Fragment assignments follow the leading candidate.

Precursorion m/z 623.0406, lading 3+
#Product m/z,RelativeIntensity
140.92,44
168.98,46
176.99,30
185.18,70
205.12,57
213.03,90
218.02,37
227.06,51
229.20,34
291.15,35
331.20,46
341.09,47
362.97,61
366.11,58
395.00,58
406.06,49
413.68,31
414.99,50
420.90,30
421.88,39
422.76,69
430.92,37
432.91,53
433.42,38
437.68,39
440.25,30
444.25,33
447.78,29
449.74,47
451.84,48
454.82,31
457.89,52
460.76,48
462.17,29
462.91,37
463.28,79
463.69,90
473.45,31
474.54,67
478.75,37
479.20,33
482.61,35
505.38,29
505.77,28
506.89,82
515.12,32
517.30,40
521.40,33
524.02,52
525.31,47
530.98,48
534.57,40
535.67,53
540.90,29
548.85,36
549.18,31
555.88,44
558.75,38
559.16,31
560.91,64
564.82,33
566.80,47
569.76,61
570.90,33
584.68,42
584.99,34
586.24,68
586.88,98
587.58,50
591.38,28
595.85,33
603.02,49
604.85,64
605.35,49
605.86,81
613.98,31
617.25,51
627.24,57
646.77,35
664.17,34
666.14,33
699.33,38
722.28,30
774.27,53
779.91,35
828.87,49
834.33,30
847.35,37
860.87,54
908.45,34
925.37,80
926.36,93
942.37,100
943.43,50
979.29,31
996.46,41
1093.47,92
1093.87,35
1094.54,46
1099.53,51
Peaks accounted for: [(176.99, "a2+"), (341.09, "y3-H2O+"), (462.17, "b5+"), (463.28, "y9++"), (584.68, "b12++"), (586.24, "y6+"), (699.33, "y7+"), (774.27, "b8+"), (860.87, "b18++ or y18++"), (925.37, "y9+"), (942.37, "b10+"), (943.43, "b10+ isotope"), (996.46, "y10+"), (1093.47, "y11+")]
Proposed sequence: FGGSLAKIPAPELGAVVIK
ID confidence: high
Formula: C88H147N21O23
Calculated mass: 1866.0979 Da
Precursor mass error: +1.1 ppm
Source protein: Acetyl-CoA acetyltransferase (phaA, P14611)
Position in protein: 17-35
Neutral mass: 1866.100 Da
Residues the ladder does not order: F1-L5, A6-I8, P11-E12, G14-K19

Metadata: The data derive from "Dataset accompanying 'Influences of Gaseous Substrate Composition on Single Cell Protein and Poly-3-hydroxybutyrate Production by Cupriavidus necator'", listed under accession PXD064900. Material from Cupriavidus necator H16 was analysed. The sample was digested using trypsin. Data acquired on Orbitrap Fusion Lumos. Fragment tolerance: 0.5 m/z.